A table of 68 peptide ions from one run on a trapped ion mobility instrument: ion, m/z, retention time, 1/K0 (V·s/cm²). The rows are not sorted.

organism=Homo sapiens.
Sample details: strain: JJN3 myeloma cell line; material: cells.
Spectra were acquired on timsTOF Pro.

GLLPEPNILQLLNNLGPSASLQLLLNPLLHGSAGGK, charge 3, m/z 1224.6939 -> 1/K0 1.378, RT 118.9 min
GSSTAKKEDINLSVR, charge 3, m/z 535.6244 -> 1/K0 0.846, RT 36.9 min
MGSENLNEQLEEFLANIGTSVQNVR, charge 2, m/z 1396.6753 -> 1/K0 1.362, RT 115.9 min
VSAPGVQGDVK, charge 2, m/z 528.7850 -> 1/K0 0.848, RT 39.8 min
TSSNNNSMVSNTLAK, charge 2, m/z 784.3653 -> 1/K0 1.017, RT 42.8 min
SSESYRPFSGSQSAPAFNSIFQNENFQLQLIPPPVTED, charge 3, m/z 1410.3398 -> 1/K0 1.203, RT 112.0 min
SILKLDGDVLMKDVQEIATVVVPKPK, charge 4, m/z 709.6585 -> 1/K0 0.953, RT 111.2 min
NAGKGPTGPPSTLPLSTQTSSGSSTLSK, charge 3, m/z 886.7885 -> 1/K0 0.983, RT 60.9 min
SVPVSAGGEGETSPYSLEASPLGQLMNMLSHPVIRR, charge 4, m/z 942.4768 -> 1/K0 1.027, RT 112.7 min
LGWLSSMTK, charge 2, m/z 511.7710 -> 1/K0 0.831, RT 75.0 min
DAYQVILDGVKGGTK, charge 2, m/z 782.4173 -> 1/K0 1.073, RT 79.5 min
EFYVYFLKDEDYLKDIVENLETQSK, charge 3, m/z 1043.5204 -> 1/K0 1.091, RT 114.0 min
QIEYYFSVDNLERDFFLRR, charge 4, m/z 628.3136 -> 1/K0 0.867, RT 106.0 min
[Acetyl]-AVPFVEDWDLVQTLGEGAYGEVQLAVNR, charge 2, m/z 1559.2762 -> 1/K0 1.489, RT 119.2 min
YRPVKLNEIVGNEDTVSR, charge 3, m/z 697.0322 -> 1/K0 0.866, RT 61.0 min
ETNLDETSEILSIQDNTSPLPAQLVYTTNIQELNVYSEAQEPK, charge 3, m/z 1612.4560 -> 1/K0 1.309, RT 111.3 min
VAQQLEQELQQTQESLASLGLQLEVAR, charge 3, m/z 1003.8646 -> 1/K0 1.184, RT 113.7 min
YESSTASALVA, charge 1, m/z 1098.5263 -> 1/K0 1.468, RT 58.4 min
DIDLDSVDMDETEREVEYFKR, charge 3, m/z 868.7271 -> 1/K0 1.047, RT 93.2 min
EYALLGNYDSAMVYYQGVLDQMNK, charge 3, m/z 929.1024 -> 1/K0 1.137, RT 111.5 min
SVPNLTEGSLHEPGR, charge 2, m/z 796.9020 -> 1/K0 1.052, RT 56.2 min
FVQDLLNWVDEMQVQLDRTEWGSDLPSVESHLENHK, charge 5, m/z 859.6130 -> 1/K0 1.016, RT 114.1 min
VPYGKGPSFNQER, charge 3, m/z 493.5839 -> 1/K0 0.797, RT 41.7 min
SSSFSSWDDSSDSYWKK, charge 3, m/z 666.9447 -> 1/K0 0.881, RT 72.0 min
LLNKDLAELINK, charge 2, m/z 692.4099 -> 1/K0 0.991, RT 76.5 min
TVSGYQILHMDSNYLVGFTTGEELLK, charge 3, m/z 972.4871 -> 1/K0 1.169, RT 108.8 min
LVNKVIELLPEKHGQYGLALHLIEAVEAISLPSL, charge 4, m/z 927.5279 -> 1/K0 0.987, RT 115.1 min
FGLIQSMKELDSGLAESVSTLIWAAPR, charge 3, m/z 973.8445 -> 1/K0 1.238, RT 118.7 min
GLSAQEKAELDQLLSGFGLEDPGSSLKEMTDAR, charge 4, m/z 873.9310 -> 1/K0 1.084, RT 109.2 min
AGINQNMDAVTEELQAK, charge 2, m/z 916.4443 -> 1/K0 1.107, RT 79.5 min
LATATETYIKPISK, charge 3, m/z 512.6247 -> 1/K0 0.830, RT 54.4 min
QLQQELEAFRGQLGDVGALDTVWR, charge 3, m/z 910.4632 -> 1/K0 0.998, RT 106.5 min
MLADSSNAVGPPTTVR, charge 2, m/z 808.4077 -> 1/K0 1.014, RT 59.1 min
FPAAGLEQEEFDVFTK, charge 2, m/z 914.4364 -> 1/K0 1.102, RT 98.3 min
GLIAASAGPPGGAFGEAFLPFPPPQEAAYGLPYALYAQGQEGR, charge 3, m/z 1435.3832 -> 1/K0 1.265, RT 115.0 min
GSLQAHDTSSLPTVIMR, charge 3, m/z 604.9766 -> 1/K0 0.866, RT 68.6 min
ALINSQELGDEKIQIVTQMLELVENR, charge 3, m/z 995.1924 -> 1/K0 1.048, RT 112.7 min
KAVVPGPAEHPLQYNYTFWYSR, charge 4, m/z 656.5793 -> 1/K0 0.921, RT 86.7 min
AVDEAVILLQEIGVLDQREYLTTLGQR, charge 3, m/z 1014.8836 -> 1/K0 1.162, RT 114.5 min
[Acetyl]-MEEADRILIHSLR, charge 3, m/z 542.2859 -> 1/K0 0.832, RT 93.6 min
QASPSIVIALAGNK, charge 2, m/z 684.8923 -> 1/K0 0.940, RT 77.5 min
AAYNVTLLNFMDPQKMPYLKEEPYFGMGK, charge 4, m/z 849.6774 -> 1/K0 1.003, RT 107.9 min
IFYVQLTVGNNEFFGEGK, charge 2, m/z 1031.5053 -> 1/K0 1.177, RT 103.5 min
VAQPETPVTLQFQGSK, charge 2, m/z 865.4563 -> 1/K0 1.048, RT 71.4 min
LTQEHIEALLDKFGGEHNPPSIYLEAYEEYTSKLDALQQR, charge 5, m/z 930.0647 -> 1/K0 1.098, RT 107.7 min
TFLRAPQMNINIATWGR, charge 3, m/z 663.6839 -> 1/K0 0.868, RT 94.5 min
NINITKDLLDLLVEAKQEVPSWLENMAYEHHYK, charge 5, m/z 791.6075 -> 1/K0 0.966, RT 116.2 min
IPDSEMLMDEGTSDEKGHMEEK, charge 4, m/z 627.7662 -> 1/K0 0.867, RT 62.4 min
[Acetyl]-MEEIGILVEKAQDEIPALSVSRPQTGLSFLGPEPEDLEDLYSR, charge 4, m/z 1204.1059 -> 1/K0 1.334, RT 118.7 min
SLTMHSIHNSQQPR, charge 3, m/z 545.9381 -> 1/K0 0.818, RT 32.7 min
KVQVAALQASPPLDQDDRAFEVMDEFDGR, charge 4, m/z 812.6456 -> 1/K0 0.908, RT 96.0 min
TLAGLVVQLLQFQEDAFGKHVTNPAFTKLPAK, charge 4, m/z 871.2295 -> 1/K0 0.982, RT 112.0 min
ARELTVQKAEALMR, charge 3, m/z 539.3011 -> 1/K0 0.837, RT 56.0 min
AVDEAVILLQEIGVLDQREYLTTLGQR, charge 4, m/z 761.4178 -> 1/K0 0.978, RT 114.5 min
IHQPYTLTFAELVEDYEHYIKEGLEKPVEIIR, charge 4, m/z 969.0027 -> 1/K0 1.108, RT 112.6 min
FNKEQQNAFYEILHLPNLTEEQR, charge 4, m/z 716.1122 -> 1/K0 0.918, RT 99.3 min
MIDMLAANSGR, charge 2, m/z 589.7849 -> 1/K0 0.876, RT 61.9 min
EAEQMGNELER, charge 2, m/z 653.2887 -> 1/K0 0.921, RT 42.9 min
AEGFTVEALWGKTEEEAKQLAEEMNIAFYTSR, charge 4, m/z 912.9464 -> 1/K0 1.089, RT 117.2 min
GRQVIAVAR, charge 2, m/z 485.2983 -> 1/K0 0.812, RT 17.3 min
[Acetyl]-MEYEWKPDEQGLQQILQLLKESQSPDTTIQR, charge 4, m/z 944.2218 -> 1/K0 1.100, RT 114.0 min
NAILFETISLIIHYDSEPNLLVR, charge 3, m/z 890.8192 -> 1/K0 1.004, RT 118.7 min
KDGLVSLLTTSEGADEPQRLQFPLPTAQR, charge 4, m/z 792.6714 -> 1/K0 0.986, RT 97.8 min
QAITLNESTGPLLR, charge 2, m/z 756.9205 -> 1/K0 0.993, RT 76.9 min
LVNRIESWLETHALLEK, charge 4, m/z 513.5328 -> 1/K0 0.817, RT 93.7 min
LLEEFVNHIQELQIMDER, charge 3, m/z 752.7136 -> 1/K0 0.908, RT 102.9 min
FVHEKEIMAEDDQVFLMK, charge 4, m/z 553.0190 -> 1/K0 0.830, RT 80.4 min
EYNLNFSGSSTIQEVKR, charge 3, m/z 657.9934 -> 1/K0 0.867, RT 69.9 min